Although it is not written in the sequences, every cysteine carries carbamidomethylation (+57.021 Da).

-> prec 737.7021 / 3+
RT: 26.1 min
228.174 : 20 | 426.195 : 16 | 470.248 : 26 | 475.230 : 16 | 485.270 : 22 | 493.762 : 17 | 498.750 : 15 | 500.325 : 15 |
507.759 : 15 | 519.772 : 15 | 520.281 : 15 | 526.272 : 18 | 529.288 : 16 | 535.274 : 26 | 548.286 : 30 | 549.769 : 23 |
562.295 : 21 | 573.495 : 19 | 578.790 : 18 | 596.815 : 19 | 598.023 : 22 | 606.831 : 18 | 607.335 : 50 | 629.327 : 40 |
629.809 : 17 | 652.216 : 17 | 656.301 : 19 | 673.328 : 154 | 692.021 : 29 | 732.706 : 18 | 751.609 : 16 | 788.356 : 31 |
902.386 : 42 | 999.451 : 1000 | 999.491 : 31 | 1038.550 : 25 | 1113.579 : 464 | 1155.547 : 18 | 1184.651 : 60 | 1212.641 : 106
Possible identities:
- LEELKDGATVGVPNDPTNEGR, probability 0.90
Monoisotopic mass: 2210.0815 Da | Precursor mass error: +1.3 ppm | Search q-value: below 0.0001 | Protein match: Lipoprotein (BruAb2_0273, Q579H7) | Protein positions: 132-152 | Observed mass: 2210.084 Da | Residues whose order the peaks leave open: L1-L4, K5-V10, P16-T17, N18-R21
Ion assignments: b_9-H2O 2+ at 470.248 | y_4 at 475.230 | b_4 at 485.270 | b_10-H2O 2+ at 519.772 | b_11-H2O 2+ at 548.286 | y_10 2+ at 549.769 | b_12 2+ at 606.831 | y_6-NH3 at 656.301 | y_6 at 673.328 | y_7 at 788.356 | y_8 at 902.386 | y_9 at 999.451 | b_10-H2O at 1038.550 | b_11 at 1113.579 | y_11 at 1155.547 | a_12 at 1184.651 | b_12 at 1212.641

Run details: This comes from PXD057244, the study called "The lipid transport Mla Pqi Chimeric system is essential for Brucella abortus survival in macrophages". The sample comes from Brucella abortus. The sample: material: cell lysate; extract: Strep-tag affinity pull-down of MpcA (MagStrep XT beads). Protease used: trypsin. These spectra were measured on timsTOF Pro.